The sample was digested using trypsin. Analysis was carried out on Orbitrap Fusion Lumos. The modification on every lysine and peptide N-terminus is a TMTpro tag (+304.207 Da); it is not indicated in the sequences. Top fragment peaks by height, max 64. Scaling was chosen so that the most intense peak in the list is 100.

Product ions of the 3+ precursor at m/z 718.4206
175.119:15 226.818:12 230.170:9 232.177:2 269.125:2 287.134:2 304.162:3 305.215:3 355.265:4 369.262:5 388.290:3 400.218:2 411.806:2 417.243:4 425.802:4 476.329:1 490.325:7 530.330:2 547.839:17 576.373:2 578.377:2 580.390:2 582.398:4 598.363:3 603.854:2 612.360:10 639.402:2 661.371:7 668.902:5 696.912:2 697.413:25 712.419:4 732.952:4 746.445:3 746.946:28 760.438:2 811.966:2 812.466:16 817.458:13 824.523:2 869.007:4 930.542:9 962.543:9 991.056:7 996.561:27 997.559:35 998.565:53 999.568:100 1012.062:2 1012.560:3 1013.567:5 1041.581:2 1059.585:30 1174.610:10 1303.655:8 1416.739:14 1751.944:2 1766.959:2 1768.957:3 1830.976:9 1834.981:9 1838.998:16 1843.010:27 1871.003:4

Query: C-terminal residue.
R, that is, arginine.

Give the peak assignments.
y1: 175.119
y2-17: 287.134
y2: 304.162
cleaved tag: 305.215
b1^2: 369.262
y3-17: 400.218
y3: 417.243
b2^2: 425.802
b3^2: 490.325
y4: 530.330
b4^2: 547.839
b5^2: 612.360
y5: 661.371
b6^2: 668.902
b7^2: 697.413
parent-18^3: 712.419
b8^2: 746.946
y6: 760.438
b9^2: 812.466
y7: 817.458
b10^2: 869.007
y8: 930.542
y9-18: 1041.581
y9: 1059.585
y10: 1174.610
y11: 1303.655
y12: 1416.739

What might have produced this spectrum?
1) KLEDELGVMLLER	firm

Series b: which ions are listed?
b1, b2, b3, b4, b5, b6, b7, b8, b9 and b10.

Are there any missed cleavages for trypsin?
The peptide has 1, after K1.

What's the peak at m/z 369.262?
Peak at m/z 369.262, assigned b1^2: the first residue (K), charge 2+.

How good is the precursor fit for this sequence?
Compared with the calculated m/z (718.4214), the error amounts to -1.1 ppm.